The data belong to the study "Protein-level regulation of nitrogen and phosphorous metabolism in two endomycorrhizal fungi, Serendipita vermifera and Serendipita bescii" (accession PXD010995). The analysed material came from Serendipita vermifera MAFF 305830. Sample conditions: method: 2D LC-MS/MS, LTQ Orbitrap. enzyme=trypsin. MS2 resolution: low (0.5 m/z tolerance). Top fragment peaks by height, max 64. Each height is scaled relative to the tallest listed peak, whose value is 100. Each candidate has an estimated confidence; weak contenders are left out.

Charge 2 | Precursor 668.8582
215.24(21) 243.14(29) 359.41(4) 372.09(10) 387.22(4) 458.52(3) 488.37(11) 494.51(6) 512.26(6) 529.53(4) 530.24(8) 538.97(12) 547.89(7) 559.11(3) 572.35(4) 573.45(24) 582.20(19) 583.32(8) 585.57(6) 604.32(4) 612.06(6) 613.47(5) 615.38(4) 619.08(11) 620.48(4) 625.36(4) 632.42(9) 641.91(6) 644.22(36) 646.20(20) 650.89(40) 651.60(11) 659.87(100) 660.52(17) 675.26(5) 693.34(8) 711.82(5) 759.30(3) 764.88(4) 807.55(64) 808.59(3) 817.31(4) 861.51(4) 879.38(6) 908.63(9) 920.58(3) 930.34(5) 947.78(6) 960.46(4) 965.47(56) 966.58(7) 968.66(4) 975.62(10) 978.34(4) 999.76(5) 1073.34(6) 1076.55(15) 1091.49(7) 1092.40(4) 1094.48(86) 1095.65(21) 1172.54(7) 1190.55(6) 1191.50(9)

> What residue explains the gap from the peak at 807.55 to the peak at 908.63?
The gap equals 101.08 and corresponds to threonine (T), which has a residue mass of 101.05.

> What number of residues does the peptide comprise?
12 residues.

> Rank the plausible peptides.
LEEGTYADVLVK
Match confidence: very high, 99%

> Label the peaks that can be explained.
215.24: a2 | 243.14: b2 | 359.41: y3 | 372.09: b3 | 458.52: y4 | 512.26: b5-H2O | 530.24: b5 | 538.97: y10-H2O 2+ | 547.89: y10 2+ | 573.45: y5 | 644.22: y6 | 659.87: p-H2O 2+ | 675.26: b6-H2O | 693.34: b6 | 807.55: y7 | 808.59: y7 isotope | 861.51: b8-H2O | 879.38: b8 | 908.63: y8 | 960.46: b9-H2O | 965.47: y9 | 966.58: y9 isotope | 978.34: b9 | 1076.55: y10-H2O | 1091.49: b10 | 1092.40: b10 isotope | 1094.48: y10 | 1095.65: y10 isotope | 1172.54: b11-H2O | 1190.55: b11